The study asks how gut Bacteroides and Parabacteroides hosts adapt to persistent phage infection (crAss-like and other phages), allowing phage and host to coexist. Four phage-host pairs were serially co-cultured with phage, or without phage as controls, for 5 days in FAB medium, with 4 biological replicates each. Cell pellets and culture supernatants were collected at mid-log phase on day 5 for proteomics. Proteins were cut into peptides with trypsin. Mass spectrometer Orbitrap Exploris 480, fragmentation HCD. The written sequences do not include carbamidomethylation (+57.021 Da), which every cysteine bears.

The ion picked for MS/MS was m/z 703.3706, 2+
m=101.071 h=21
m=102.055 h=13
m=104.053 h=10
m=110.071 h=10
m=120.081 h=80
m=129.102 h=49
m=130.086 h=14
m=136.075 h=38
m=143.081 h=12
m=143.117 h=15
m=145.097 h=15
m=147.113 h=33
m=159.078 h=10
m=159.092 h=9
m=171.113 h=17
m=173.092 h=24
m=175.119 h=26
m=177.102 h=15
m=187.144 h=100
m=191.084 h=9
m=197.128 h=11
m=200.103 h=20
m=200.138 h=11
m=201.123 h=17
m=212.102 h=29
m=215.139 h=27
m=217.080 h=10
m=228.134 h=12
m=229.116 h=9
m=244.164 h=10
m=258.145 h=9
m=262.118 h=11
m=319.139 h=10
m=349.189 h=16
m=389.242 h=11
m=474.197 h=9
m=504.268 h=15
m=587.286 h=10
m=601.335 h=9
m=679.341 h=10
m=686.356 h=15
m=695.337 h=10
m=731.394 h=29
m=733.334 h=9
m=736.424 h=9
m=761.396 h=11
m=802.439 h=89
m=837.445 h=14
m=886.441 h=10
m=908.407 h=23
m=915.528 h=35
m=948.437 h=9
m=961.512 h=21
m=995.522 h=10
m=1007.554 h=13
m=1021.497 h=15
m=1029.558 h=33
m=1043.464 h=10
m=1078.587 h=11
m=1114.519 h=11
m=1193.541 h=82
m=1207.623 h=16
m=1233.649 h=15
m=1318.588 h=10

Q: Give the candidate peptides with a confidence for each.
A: ATGFNIANIDLEK, secure, 99%

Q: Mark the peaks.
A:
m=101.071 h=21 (unassigned)
m=102.055 h=13 (Imm-E)
m=104.053 h=10 (unassigned)
m=110.071 h=10 (unassigned)
m=120.081 h=80 (Imm-F)
m=129.102 h=49 (y1-18)
m=130.086 h=14 (y1-17)
m=136.075 h=38 (unassigned)
m=143.081 h=12 (unassigned)
m=143.117 h=15 (unassigned)
m=145.097 h=15 (a2)
m=147.113 h=33 (y1)
m=159.078 h=10 (unassigned)
m=159.092 h=9 (unassigned)
m=171.113 h=17 (unassigned)
m=173.092 h=24 (b2)
m=175.119 h=26 (unassigned)
m=177.102 h=15 (unassigned)
m=187.144 h=100 (unassigned)
m=191.084 h=9 (unassigned)
m=197.128 h=11 (unassigned)
m=200.103 h=20 (unassigned)
m=200.138 h=11 (unassigned)
m=201.123 h=17 (unassigned)
m=212.102 h=29 (b3-18)
m=215.139 h=27 (unassigned)
m=217.080 h=10 (unassigned)
m=228.134 h=12 (unassigned)
m=229.116 h=9 (unassigned)
m=244.164 h=10 (unassigned)
m=258.145 h=9 (y2-18)
m=262.118 h=11 (unassigned)
m=319.139 h=10 (internal GFN)
m=349.189 h=16 (unassigned)
m=389.242 h=11 (y3)
m=474.197 h=9 (b5-17)
m=504.268 h=15 (y4)
m=587.286 h=10 (b6-17)
m=601.335 h=9 (unassigned)
m=679.341 h=10 (unassigned)
m=686.356 h=15 (unassigned)
m=695.337 h=10 (unassigned)
m=731.394 h=29 (y6)
m=733.334 h=9 (unassigned)
m=736.424 h=9 (unassigned)
m=761.396 h=11 (unassigned)
m=802.439 h=89 (y7)
m=837.445 h=14 (unassigned)
m=886.441 h=10 (unassigned)
m=908.407 h=23 (unassigned)
m=915.528 h=35 (y8)
m=948.437 h=9 (unassigned)
m=961.512 h=21 (unassigned)
m=995.522 h=10 (unassigned)
m=1007.554 h=13 (unassigned)
m=1021.497 h=15 (unassigned)
m=1029.558 h=33 (y9)
m=1043.464 h=10 (unassigned)
m=1078.587 h=11 (unassigned)
m=1114.519 h=11 (unassigned)
m=1193.541 h=82 (unassigned)
m=1207.623 h=16 (unassigned)
m=1233.649 h=15 (y11)
m=1318.588 h=10 (unassigned)
Further peaks fit a co-eluting peptide: TIGDINDDFIER (2+), giving y1 at 175.119, b2 at 215.139, y5 at 679.341, y7 at 908.407, y8 at 1021.497, y10 at 1193.541